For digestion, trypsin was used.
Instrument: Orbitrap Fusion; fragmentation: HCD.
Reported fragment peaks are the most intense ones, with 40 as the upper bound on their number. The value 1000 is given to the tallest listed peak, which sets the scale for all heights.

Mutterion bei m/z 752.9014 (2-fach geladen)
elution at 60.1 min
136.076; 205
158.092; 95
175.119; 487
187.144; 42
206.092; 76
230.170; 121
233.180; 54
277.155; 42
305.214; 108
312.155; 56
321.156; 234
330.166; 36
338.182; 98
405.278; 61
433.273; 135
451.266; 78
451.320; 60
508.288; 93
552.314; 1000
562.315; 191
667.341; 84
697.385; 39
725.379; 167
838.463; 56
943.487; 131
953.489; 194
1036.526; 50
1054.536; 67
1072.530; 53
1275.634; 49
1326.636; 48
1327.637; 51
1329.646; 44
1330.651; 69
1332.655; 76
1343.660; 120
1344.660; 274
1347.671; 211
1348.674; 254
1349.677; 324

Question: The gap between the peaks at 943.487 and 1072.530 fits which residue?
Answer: Peak-to-peak difference 129.043; matches glutamate (E), residue mass 129.043.

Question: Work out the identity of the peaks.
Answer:
mz,ion
136.076,Y immonium
158.092,y1-NH3
175.119,y1
277.155,YL internal
305.214,cleaved tag
312.155,LDT-H2O internal
321.156,y2-NH3
330.166,LDT internal
338.182,y2
405.278,a1
433.273,b1
451.266,y3
552.314,y4
562.315,b2
667.341,y5
697.385,a3
725.379,b3
838.463,b4
943.487,y7
953.489,b5
1036.526,b6-H2O
1054.536,b6
1072.530,y8

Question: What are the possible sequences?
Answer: (tmtpro)-QEYLDTLYR, probability 99%

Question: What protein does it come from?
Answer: Eukaryotic translation initiation factor 3 subunit E (Eif3e, Q641X8), residues 125 to 133.

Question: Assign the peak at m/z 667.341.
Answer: m/z 667.341: y5, the last 5 residues (DTLYR), charge 1+.

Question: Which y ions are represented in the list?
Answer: y1, y2, y3, y4, y5, y7 and y8.

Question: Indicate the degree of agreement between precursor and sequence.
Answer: Since the calculated m/z is 752.9020, the error works out to -0.8 ppm.